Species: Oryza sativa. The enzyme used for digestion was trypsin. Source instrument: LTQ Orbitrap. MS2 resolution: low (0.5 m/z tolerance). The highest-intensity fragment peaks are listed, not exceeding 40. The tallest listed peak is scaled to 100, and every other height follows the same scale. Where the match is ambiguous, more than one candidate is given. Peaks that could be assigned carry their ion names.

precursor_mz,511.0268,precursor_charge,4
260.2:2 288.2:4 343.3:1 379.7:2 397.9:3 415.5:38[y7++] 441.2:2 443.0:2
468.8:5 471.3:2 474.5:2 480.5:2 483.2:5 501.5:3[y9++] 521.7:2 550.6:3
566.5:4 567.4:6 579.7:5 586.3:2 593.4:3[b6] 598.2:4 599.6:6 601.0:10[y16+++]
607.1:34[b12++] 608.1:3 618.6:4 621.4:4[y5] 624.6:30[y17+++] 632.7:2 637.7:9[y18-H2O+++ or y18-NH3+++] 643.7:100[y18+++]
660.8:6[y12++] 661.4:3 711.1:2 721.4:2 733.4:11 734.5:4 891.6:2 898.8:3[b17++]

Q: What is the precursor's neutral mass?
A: (m/z − 1.00728) × 4 = 2040.078 Da.

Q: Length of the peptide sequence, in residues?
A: Its length is 19 residues.

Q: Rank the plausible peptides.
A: LGATHLKYGVGDAHFEVVK (confidence 99%)

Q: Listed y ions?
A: y5, y7, y9, y12, y16, y17 and y18.

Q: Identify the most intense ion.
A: m/z 643.7 = y18+++; the last 18 residues (GATHLKYGVGDAHFEVVK), charge 3+.